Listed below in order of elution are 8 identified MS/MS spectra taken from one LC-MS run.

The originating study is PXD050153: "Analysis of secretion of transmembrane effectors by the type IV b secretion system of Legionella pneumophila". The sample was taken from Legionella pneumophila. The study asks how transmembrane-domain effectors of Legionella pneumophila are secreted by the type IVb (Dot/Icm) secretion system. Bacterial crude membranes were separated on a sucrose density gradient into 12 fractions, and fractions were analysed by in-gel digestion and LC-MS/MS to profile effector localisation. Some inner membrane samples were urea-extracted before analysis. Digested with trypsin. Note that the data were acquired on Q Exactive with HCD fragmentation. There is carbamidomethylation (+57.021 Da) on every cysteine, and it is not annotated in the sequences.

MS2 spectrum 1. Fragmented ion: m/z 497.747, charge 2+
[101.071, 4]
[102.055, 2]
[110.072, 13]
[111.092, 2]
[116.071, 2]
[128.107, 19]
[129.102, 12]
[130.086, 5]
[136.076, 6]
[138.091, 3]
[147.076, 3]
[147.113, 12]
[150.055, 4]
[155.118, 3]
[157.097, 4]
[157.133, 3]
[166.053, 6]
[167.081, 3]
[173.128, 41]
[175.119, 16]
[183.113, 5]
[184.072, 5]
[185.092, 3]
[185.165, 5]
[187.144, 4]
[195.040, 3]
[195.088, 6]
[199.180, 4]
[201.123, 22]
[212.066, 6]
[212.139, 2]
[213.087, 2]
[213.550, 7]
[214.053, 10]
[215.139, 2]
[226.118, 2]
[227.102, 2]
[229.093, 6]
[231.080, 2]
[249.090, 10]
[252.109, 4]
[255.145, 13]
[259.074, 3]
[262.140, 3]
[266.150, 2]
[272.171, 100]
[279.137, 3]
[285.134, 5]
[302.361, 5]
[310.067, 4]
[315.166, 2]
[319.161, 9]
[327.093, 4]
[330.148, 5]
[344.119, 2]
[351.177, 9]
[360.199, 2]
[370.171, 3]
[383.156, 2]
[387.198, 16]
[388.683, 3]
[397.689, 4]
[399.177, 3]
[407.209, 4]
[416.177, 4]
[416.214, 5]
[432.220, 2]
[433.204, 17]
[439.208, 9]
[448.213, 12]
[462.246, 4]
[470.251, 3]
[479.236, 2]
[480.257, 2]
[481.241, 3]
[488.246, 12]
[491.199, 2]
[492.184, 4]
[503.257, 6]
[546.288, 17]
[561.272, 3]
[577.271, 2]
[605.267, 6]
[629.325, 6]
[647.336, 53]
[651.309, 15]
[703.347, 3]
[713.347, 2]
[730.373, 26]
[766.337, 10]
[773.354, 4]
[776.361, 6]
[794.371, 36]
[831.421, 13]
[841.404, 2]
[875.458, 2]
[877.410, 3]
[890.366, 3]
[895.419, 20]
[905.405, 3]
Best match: VTM(+15.99)TLNGDK (99%)
PTMs: oxidation on M3 | Monoisotopic mass: 993.4801 Da | Share of listed intensity explained: 44% | Cleavages seen: 8 of 8 | From protein: Toluene tolerance protein Ttg2C (lpg0843, Q5ZX89) | Precursor neutral mass: 993.479 Da
Explained peaks: 147.113 (y1), 262.140 (y2), 319.161 (y3), 433.204 (y4), 546.288 (y5), 647.336 (y6), 794.371 (y7), 397.689 (y7 2+), 895.419 (y8), 448.213 (y8 2+), 201.123 (b2), 129.102 (y1-H2O), 130.086 (y1-NH3), 416.177 (y4-NH3), 629.325 (y6-H2O), 315.166 (y6-H2O 2+), 730.373 (y7-CH4SO), 776.361 (y7-H2O), 388.683 (y7-H2O 2+), 831.421 (y8-CH4SO), 877.410 (y8-H2O), 416.214 (y8-CH4SO 2+), 439.208 (y8-H2O 2+), 183.113 (b2-H2O), 330.148 (b3-H2O), 173.128 (a2)

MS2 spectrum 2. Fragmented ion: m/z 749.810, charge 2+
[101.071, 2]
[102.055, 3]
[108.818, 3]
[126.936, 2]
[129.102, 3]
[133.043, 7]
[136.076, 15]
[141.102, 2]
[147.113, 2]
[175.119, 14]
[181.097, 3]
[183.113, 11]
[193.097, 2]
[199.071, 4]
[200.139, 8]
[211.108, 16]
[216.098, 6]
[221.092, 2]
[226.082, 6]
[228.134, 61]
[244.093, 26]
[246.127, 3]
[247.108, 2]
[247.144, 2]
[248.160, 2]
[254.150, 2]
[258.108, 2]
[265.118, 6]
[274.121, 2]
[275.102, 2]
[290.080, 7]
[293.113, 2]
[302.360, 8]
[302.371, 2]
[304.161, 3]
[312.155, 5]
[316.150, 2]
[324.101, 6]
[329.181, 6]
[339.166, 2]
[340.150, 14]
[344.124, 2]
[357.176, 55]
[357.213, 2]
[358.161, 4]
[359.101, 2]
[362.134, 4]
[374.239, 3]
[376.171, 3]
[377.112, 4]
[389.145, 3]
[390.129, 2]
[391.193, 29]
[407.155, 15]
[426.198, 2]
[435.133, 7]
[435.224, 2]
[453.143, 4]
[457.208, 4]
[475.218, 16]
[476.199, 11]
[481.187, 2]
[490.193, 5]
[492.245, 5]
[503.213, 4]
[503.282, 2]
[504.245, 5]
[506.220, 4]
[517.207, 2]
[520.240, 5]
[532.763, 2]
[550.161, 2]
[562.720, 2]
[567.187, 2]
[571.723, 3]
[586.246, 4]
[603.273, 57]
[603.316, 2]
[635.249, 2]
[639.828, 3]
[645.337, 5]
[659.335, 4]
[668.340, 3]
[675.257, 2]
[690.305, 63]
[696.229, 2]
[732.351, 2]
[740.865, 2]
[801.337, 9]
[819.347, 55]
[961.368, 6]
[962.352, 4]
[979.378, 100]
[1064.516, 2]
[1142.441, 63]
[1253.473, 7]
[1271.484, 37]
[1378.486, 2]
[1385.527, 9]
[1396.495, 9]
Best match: INEYCESPDSER (99%)
PTMs: only the fixed ones | Monoisotopic mass: 1497.6042 Da | Share of listed intensity explained: 82% | Cleavages seen: 11 of 11 | From protein: Metal-dependent hydrolase (JBJ86_13465, A0AAN5T289) | Precursor neutral mass: 1497.605 Da
Explained peaks: 175.119 (y1), 304.161 (y2), 391.193 (y3), 506.220 (y4), 603.273 (y5), 690.305 (y6), 819.347 (y7), 979.378 (y8), 490.193 (y8 2+), 1142.441 (y9), 571.723 (y9 2+), 1271.484 (y10), 1385.527 (y11), 228.134 (b2), 357.176 (b3), 520.240 (b4), 586.246 (y5-NH3), 801.337 (y7-H2O), 961.368 (y8-H2O), 962.352 (y8-NH3), 481.187 (y8-H2O 2+), 562.720 (y9-H2O 2+), 1253.473 (y10-H2O), 211.108 (b2-NH3), 339.166 (b3-H2O), 340.150 (b3-NH3), 503.213 (b4-NH3), 200.139 (a2), 329.181 (a3), 492.245 (a4), 216.098 (internal NE-CO), 226.082 (internal NE-H2O), 244.093 (internal NE), 265.118 (internal EY-CO), 275.102 (internal EY-H2O), 290.080 (internal CE), 293.113 (internal EY), 324.101 (internal YC), 359.101 (internal CES-H2O), 377.112 (internal CES), 389.145 (internal NEY-H2O), 407.155 (internal NEY), 435.133 (internal EYC-H2O), 453.143 (internal EYC), 567.187 (internal NEYC), 102.055 (immonium E), 133.043 (immonium C(cam)), 136.076 (immonium Y)

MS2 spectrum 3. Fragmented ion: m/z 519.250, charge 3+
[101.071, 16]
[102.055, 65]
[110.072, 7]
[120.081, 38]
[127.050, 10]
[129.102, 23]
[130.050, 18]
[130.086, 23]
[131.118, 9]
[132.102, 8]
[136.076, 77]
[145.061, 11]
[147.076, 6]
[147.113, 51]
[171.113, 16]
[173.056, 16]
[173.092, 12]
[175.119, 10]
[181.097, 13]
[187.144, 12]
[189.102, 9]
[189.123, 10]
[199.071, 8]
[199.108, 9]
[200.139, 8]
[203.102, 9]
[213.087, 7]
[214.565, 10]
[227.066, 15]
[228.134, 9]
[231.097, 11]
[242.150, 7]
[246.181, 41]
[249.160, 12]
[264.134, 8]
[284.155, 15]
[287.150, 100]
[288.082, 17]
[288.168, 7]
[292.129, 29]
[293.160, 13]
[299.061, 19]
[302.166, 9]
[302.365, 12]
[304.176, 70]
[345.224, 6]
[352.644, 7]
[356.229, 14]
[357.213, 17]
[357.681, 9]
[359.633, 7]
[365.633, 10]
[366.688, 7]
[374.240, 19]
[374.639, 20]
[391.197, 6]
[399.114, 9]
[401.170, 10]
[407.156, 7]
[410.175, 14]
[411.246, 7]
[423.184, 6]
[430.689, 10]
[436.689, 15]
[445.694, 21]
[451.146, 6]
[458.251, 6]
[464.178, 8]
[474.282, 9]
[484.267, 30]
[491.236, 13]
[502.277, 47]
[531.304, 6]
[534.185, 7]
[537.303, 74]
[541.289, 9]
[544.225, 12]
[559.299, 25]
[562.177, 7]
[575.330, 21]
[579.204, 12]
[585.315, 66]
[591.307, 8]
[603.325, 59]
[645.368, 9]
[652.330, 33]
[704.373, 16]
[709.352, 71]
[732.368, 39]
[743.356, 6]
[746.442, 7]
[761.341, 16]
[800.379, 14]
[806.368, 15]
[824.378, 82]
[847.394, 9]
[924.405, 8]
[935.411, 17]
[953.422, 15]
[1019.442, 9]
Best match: FRPTTEDGDYQVK (99%)
PTMs: none | Monoisotopic mass: 1554.7314 Da | Share of listed intensity explained: 73% | Cleavages seen: 10 of 12 | From protein: Translation initiation factor IF-3 (infC, Q5X1H4) | Precursor neutral mass: 1554.728 Da
Explained peaks: 147.113 (y1), 246.181 (y2), 374.240 (y3), 537.303 (y4), 652.330 (y5), 709.352 (y6), 824.378 (y7), 953.422 (y8), 304.176 (b2), 502.277 (b4), 603.325 (b5), 302.166 (b5 2+), 732.368 (b6), 366.688 (b6 2+), 847.394 (b7), 1019.442 (b9), 129.102 (y1-H2O), 130.086 (y1-NH3), 356.229 (y3-H2O), 357.213 (y3-NH3), 806.368 (y7-H2O), 935.411 (y8-H2O), 287.150 (b2-NH3), 484.267 (b4-H2O), 585.315 (b5-H2O), 293.160 (b5-H2O 2+), 357.681 (b6-H2O 2+), 474.282 (a4), 575.330 (a5), 704.373 (a6), 145.061 (internal DG-CO), 171.113 (internal PT-CO), 173.056 (internal DG), 181.097 (internal PT-H2O), 199.108 (internal PT), 200.139 (internal QV-CO), 203.102 (internal TT), 213.087 (internal TE-H2O), 228.134 (internal QV), 231.097 (internal TE), 264.134 (internal YQ-CO), 288.082 (internal DGD), 292.129 (internal YQ), 391.197 (internal YQV), 407.156 (internal DYQ), 451.146 (internal DGDY), 464.178 (internal GDYQ), 544.225 (internal PTTED), 101.071 (immonium Q), 102.055 (immonium E), 120.081 (immonium F), 136.076 (immonium Y)

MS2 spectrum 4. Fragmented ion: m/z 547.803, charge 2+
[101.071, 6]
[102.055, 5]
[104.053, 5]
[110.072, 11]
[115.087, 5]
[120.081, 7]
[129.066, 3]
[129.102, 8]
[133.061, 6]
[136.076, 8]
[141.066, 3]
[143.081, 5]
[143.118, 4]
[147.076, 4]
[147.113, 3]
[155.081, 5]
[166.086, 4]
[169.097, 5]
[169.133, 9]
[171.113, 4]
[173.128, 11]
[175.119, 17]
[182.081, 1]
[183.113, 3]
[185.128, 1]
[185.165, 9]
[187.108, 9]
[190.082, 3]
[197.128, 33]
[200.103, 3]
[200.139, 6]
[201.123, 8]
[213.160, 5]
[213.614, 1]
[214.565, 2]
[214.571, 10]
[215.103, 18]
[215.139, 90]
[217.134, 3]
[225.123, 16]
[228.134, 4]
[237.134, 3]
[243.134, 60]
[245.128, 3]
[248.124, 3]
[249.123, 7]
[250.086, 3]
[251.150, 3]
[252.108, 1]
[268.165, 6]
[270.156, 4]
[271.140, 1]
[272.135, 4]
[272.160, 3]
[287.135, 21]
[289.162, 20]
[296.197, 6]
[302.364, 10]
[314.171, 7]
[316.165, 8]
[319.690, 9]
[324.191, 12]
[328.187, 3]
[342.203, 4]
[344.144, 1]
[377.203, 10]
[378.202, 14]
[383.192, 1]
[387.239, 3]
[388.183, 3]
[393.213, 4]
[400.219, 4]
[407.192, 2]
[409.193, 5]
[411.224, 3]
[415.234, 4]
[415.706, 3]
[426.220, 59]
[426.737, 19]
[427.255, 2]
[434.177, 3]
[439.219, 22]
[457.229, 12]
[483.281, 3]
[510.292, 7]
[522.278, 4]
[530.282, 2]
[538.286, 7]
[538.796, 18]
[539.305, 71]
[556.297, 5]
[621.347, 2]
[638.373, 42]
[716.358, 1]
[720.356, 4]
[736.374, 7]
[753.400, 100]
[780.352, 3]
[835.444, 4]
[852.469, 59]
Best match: ELVDVIHNR (99%)
PTMs: none | Monoisotopic mass: 1093.5880 Da | Share of listed intensity explained: 70% | Cleavages seen: 8 of 8 | Precursor neutral mass: 1093.591 Da
Explained peaks: 175.119 (y1), 289.162 (y2), 426.220 (y3), 539.305 (y4), 270.156 (y4 2+), 638.373 (y5), 319.690 (y5 2+), 753.400 (y6), 377.203 (y6 2+), 852.469 (y7), 426.737 (y7 2+), 483.281 (y8 2+), 243.134 (b2), 342.203 (b3), 457.229 (b4), 556.297 (b5), 272.135 (y2-NH3), 409.193 (y3-NH3), 522.278 (y4-NH3), 621.347 (y5-NH3), 736.374 (y6-NH3), 835.444 (y7-NH3), 225.123 (b2-H2O), 324.191 (b3-H2O), 439.219 (b4-H2O), 538.286 (b5-H2O), 102.055 (a1), 215.139 (a2), 538.796 (precursor-H2O 2+), 185.165 (internal LV-CO), 187.108 (internal VD-CO), 213.160 (internal LV), 215.103 (internal VD), 251.150 (internal IH), 252.108 (internal HN), 314.171 (internal VDV), 328.187 (internal LVD), 427.255 (internal LVDV), 110.072 (immonium H)

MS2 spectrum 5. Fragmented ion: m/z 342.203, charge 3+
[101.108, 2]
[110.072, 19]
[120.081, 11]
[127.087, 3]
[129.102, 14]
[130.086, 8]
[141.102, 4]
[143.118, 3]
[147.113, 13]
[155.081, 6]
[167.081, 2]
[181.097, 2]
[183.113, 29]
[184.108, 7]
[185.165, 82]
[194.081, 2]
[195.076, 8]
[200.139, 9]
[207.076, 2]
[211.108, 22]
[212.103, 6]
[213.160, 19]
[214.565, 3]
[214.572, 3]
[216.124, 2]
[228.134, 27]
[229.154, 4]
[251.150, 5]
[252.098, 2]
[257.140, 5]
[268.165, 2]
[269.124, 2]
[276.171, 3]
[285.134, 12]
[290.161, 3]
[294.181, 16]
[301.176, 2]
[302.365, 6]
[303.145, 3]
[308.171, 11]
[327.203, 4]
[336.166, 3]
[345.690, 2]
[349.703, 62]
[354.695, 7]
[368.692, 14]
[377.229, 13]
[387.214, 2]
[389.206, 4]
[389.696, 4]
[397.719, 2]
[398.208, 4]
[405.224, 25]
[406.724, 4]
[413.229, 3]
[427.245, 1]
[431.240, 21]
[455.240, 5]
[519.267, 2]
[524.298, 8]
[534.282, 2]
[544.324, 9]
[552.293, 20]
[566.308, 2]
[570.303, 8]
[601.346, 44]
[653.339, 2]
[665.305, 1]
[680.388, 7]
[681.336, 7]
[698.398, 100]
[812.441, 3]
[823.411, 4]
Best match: VLNPGLHFK (99%)
PTMs: none | Monoisotopic mass: 1023.5866 Da | Share of listed intensity explained: 75% | Cleavages seen: 7 of 8 | Precursor neutral mass: 1023.587 Da
Explained peaks: 147.113 (y1), 294.181 (y2), 431.240 (y3), 216.124 (y3 2+), 544.324 (y4), 601.346 (y5), 301.176 (y5 2+), 698.398 (y6), 349.703 (y6 2+), 812.441 (y7), 406.724 (y7 2+), 213.160 (b2), 327.203 (b3), 129.102 (y1-H2O), 130.086 (y1-NH3), 276.171 (y2-H2O), 413.229 (y3-H2O), 398.208 (y7-NH3 2+), 185.165 (a2), 127.087 (internal PG-CO), 155.081 (internal PG), 184.108 (internal NP-CO), 200.139 (internal LN-CO), 212.103 (internal NP), 228.134 (internal LN), 251.150 (internal LH), 257.140 (internal HF-CO), 268.165 (internal PGL), 269.124 (internal NPG), 285.134 (internal HF), 308.171 (internal GLH), 405.224 (internal PGLH), 455.240 (internal GLHF), 552.293 (internal PGLHF), 101.108 (immonium K), 110.072 (immonium H), 120.081 (immonium F)

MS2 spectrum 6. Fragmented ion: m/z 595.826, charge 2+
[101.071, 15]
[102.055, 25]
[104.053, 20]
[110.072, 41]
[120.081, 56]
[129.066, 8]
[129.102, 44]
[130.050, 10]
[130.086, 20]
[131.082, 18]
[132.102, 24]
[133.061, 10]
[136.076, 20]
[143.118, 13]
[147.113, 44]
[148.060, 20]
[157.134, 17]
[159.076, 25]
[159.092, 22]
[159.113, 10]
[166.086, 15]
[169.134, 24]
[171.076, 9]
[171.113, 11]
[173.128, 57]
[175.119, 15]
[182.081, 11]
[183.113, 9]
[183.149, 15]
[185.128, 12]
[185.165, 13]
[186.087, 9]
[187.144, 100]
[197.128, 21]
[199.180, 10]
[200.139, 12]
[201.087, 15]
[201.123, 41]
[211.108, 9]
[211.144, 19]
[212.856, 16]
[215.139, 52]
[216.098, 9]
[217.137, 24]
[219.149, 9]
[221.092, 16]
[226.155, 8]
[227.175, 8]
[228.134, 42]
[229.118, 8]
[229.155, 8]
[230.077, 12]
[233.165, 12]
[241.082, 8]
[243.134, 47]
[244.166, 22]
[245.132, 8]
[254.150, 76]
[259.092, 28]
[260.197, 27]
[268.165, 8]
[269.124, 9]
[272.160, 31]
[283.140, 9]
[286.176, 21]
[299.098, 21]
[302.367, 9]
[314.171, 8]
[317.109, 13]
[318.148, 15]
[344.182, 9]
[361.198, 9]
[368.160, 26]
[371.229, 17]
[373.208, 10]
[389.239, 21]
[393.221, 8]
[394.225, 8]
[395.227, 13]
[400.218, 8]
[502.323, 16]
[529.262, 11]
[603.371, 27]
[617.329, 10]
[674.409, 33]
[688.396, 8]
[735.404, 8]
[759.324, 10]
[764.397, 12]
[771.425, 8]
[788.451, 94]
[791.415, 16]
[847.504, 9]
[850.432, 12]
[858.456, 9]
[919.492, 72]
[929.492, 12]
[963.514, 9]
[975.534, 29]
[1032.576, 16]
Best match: ASLMNATIEIK (99%)
PTMs: none | Monoisotopic mass: 1189.6377 Da | Share of listed intensity explained: 35% | Cleavages seen: 9 of 10 | From protein: Lipopolysaccharide assembly protein B (lapB, A0AAN5PF31) | Precursor neutral mass: 1189.637 Da
Explained peaks: 147.113 (y1), 260.197 (y2), 389.239 (y3), 502.323 (y4), 603.371 (y5), 674.409 (y6), 788.451 (y7), 919.492 (y8), 1032.576 (y9), 159.076 (b2), 272.160 (b3), 129.102 (y1-H2O), 130.086 (y1-NH3), 371.229 (y3-H2O), 771.425 (y7-NH3), 254.150 (b3-H2O), 131.082 (a2), 244.166 (a3), 268.165 (internal ATI-H2O), 286.176 (internal ATI), 344.182 (internal TIE), 400.218 (internal NATI), 102.055 (immonium E), 104.053 (immonium M)

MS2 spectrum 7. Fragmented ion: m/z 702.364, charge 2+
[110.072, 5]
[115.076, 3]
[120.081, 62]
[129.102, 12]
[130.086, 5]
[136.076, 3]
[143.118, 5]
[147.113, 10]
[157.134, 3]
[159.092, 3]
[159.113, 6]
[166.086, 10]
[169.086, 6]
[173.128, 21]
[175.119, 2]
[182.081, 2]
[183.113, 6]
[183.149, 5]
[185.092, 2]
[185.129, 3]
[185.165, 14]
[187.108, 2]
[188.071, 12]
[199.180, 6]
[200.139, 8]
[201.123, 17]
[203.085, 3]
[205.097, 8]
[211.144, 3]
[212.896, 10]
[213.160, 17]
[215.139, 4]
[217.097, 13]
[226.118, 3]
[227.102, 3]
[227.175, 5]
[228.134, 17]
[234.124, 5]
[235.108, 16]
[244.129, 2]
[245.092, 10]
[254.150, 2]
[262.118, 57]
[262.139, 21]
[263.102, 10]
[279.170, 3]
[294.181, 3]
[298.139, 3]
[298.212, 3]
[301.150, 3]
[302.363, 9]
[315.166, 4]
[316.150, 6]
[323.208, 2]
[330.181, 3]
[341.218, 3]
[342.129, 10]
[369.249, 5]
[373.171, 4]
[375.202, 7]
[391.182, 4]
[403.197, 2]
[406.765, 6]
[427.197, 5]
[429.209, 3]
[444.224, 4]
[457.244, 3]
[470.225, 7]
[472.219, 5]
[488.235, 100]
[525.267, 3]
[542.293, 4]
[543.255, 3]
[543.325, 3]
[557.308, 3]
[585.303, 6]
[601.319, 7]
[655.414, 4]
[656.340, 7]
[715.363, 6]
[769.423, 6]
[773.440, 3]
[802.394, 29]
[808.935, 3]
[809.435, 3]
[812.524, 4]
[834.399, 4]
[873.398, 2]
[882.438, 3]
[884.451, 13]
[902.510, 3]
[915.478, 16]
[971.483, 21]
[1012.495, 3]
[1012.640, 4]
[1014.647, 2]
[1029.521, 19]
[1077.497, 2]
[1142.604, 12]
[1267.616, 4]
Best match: FNLNLSNIPEDK (99%)
PTMs: none | Monoisotopic mass: 1402.7092 Da | Share of listed intensity explained: 59% | Cleavages seen: 10 of 11 | Precursor neutral mass: 1402.713 Da
Explained peaks: 147.113 (y1), 262.139 (y2), 391.182 (y3), 488.235 (y4), 601.319 (y5), 715.363 (y6), 802.394 (y7), 915.478 (y8), 1029.521 (y9), 262.118 (b2), 375.202 (b3), 129.102 (y1-H2O), 130.086 (y1-NH3), 244.129 (y2-H2O), 373.171 (y3-H2O), 470.225 (y4-H2O), 1012.495 (y9-NH3), 245.092 (b2-NH3), 472.219 (b4-NH3), 585.303 (b5-NH3), 234.124 (a2), 173.128 (internal LS-CO), 183.113 (internal LS-H2O), 183.149 (internal IP-CO), 200.139 (internal NL-CO), 201.123 (internal LS), 211.144 (internal IP), 227.102 (internal PE), 228.134 (internal NL), 315.166 (internal NLS), 341.218 (internal LNL), 342.129 (internal PED), 429.209 (internal NLSN), 120.081 (immonium F)

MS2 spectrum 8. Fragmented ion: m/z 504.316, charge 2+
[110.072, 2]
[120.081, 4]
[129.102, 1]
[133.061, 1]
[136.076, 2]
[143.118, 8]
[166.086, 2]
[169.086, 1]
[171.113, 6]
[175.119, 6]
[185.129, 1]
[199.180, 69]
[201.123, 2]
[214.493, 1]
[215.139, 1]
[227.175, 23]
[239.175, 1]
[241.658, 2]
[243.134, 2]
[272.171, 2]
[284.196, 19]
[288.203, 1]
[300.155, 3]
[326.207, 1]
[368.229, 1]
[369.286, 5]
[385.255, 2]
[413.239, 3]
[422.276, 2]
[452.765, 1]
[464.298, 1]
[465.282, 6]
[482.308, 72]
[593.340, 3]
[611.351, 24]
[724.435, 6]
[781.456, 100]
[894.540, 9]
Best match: LLGIEPPLR (99%)
PTMs: none | Monoisotopic mass: 1006.6175 Da | Share of listed intensity explained: 92% | Cleavages seen: 8 of 8 | From protein: NADH-quinone oxidoreductase subunit D (nuoD, Q5ZRU1) | Precursor neutral mass: 1006.617 Da
Explained peaks: 175.119 (y1), 288.203 (y2), 385.255 (y3), 482.308 (y4), 241.658 (y4 2+), 611.351 (y5), 724.435 (y6), 781.456 (y7), 894.540 (y8), 227.175 (b2), 284.196 (b3), 368.229 (y3-NH3), 464.298 (y4-H2O), 465.282 (y4-NH3), 593.340 (y5-H2O), 199.180 (a2), 143.118 (internal LG-CO), 171.113 (internal LG), 215.139 (internal IE-CO), 243.134 (internal IE), 300.155 (internal GIE), 413.239 (internal LGIE)